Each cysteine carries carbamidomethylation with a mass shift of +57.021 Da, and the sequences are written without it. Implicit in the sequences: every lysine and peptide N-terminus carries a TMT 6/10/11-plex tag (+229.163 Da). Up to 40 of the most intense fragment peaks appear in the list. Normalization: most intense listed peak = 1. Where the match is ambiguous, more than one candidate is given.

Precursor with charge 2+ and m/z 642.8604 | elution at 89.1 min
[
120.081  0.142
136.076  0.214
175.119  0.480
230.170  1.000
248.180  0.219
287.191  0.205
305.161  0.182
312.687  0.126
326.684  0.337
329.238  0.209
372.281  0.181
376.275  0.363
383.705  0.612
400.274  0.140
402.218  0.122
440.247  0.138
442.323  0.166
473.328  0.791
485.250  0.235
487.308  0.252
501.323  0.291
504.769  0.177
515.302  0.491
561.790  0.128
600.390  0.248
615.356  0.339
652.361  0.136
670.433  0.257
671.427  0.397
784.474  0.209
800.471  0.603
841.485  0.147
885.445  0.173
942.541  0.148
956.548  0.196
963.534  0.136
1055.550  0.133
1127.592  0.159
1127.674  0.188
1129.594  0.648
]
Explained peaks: 175.119 [y1+ +R], 485.250 [y3+ +YF], 885.445 [y7+], 287.191 [b1+ +G], 400.274 [b2+ +L], 501.323 [b3+ +T], 600.390 [b4+ +V], 671.427 [b5+ +A], 800.471 [b6+ +E], 963.534 [b7+ +Y], 305.161 [y2-NH3+], 372.281 [a2+], 473.328 [a3+], 120.081 [Imm-F], 136.076 [Imm-Y], 230.170 [intact tag]
Peptide candidates:
1) GLTVAEYFR [0.99]
Modifications: only the fixed ones | Formula: C57[13C]4H94N13[15N]O16 | Matched intensity: 48% | Bonds covered: 8 of 8 | Source protein: ATP synthase F(1) complex catalytic subunit beta, mitochondrial (Atp5f1b, P56480) | Location: 286-294 | Taxon: Mus musculus | Peptide ends: one end was not made by the enzyme

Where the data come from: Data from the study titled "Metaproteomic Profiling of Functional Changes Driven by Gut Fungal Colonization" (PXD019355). Origin (species): Mus musculus. Sample conditions: material: jejunal tissue. Proteins were digested with trypsin. Fragment spectra were generated by HCD and measured on Orbitrap Fusion Lumos.